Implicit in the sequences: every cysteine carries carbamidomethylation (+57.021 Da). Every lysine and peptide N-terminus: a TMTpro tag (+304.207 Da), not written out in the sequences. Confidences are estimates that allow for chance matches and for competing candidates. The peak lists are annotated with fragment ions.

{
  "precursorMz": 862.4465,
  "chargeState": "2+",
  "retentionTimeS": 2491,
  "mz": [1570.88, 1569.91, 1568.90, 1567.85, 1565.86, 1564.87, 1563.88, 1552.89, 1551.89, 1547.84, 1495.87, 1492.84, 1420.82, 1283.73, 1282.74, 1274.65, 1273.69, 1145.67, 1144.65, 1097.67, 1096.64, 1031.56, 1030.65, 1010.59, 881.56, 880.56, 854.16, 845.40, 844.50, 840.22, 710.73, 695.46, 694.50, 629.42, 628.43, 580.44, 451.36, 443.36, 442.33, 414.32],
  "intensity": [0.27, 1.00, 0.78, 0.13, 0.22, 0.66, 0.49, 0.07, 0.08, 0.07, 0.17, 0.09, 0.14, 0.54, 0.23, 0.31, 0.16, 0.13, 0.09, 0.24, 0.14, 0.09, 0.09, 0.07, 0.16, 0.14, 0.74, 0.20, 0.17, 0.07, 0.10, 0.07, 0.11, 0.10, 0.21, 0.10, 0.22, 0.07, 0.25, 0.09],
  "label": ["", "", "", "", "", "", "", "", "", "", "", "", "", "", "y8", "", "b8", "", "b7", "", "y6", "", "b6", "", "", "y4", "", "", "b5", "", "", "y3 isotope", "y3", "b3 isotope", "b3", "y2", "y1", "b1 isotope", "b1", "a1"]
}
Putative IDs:
* HGESEWNEK (prob. 99%)
Elemental formula: C63[13C]14H116N16[15N]4O24
Monoisotopic mass: 1722.8822 Da
Intensity explained: 25%
Bond coverage: 6 of 8
Organism: Streptomyces venezuelae

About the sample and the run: Sampled organism(s): Streptomyces venezuelae. Sample details: strain: NRRL B-65442; material: mycelium from agar colonies; time: 5 days; mixed channels: wild type and mtrA deletion, each on MYM agar and R2YE agar; genome: NZ_CP018074.1. Digested with trypsin. MS/MS on Orbitrap Eclipse, fragmentation by CID. Fragment tolerance: 0.5 m/z.